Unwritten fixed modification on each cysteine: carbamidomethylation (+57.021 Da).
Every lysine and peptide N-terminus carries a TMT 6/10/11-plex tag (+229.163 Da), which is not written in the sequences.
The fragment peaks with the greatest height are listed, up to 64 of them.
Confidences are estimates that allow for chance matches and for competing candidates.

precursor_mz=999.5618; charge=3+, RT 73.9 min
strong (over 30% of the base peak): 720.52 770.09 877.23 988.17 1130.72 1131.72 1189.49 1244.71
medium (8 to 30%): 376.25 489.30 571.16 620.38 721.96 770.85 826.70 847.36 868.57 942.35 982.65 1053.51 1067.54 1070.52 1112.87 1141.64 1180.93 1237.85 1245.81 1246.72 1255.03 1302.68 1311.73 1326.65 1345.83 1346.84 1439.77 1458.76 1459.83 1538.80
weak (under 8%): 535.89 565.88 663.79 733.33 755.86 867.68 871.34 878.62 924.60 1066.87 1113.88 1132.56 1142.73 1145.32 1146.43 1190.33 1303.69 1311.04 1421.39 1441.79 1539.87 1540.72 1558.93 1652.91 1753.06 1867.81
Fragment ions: 376.25 y1 +K, 489.30 y2 +I, 620.38 y3 +M, 733.33 y4 +I, 1130.72 y7 +PWN, 565.88 y7^2, 1244.71 y8 +N, 1345.83 y9 +T, 1458.76 y10 +L, 871.34 b7, 1070.52 b10 +AGA, 535.89 b10^2, 1141.64 b11 +A, 1326.65 b13 +GQ, 663.79 b13^2, 1439.77 b14 +L, 720.52 b14^2, 1538.80 b15 +V, 770.09 b15^2, 826.70 b16^2 +L, 1753.06 b17 +T, 877.23 b17^2, 982.65 b19^2 +NP, 1189.49 b22^2 +WNI, 1255.03 b23^2 +M, 1441.79 y10-17, 1652.91 y12-18, 924.60 b8-18, 1053.51 b10-17, 1302.68 b24-18^2 or b24-17^2, 1131.72 y7 M+1, 1142.73 b11 M+1, 1245.81 y8 M+1, 1346.84 y9 M+1, 1459.83 y10 M+1
Peptide matches:
* GGLELGDAGAAGQLVLTNPWNIMIK (0.99)
Molecular formula: C129[13C]8H224N32[15N]2O38S; Calculated mass: 2995.6571 Da; Protein match: Deoxynucleotidyltransferase terminal-interacting protein 1 (DNTTIP1, Q9H147); Residues: 19-43; Protein's organism: Homo sapiens; Measured neutral mass: 2995.664 Da; Residues the ladder does not order: G1-D7, A8-A10, G12-Q13, W20-N21

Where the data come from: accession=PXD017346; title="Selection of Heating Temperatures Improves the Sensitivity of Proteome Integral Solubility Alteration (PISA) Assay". Taxonomy: Homo sapiens. Lysates reduced (TCEP), alkylated (iodoacetamide), SP3 on-bead Lys-C/trypsin digestion, TMT labelling, pooling, high-pH reversed-phase fractionation into 24 fractions; LC-MS/MS with FAIMS on Orbitrap Fusion. Experimental condition: material: cell line lysate. Peptides were produced with trypsin as the protease. Fragment spectra were generated by CID and measured on Orbitrap Fusion. Fragment masses are of low resolution, good to about 0.5 m/z.